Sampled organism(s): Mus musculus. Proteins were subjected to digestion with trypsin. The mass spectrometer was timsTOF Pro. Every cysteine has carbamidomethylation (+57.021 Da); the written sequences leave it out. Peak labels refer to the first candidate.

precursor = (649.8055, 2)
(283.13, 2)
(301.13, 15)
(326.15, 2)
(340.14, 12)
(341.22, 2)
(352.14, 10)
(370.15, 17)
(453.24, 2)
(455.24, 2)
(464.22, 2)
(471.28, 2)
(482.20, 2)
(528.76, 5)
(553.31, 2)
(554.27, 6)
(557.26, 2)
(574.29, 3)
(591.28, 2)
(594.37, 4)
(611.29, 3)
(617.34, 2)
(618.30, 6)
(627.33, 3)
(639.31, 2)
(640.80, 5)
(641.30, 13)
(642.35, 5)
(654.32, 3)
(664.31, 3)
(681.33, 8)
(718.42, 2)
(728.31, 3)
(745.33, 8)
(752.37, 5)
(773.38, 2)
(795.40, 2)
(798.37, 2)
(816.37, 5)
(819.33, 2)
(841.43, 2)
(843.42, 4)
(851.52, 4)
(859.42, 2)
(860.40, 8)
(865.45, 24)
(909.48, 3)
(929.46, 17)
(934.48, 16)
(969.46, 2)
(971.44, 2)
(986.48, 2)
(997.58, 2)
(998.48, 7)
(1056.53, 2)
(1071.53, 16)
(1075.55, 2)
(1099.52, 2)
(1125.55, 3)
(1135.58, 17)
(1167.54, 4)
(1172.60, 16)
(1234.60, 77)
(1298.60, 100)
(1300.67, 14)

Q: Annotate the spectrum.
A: y5 (745.33) | y6 +A (816.37) | y7 +L (929.46) | y8 +S[Dehydrated] (998.48) | b2 +YH (301.13) | b3 +S[Dehydrated] (370.15) | b5 +LA (554.27) | b7 +PM[Oxidation] (798.37) | y5-CH4SO (681.33) | y5-NH3 (728.31) | y6-CH4SO (752.37) | y7-CH4SO (865.45) | y8-CH4SO (934.48) | y9-CH4SO (1071.53) | b3-H2O (352.14) | precursor-H2O^2 (640.80) | precursor (1298.60)

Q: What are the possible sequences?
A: YHS[Dehydrated]LAPM[Oxidation]YYR [0.85]

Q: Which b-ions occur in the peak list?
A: b2, b3, b5 and b7.

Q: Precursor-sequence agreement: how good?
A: A theoretical m/z of 649.8030 puts the error at +3.9 ppm.

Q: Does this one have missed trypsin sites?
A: Zero.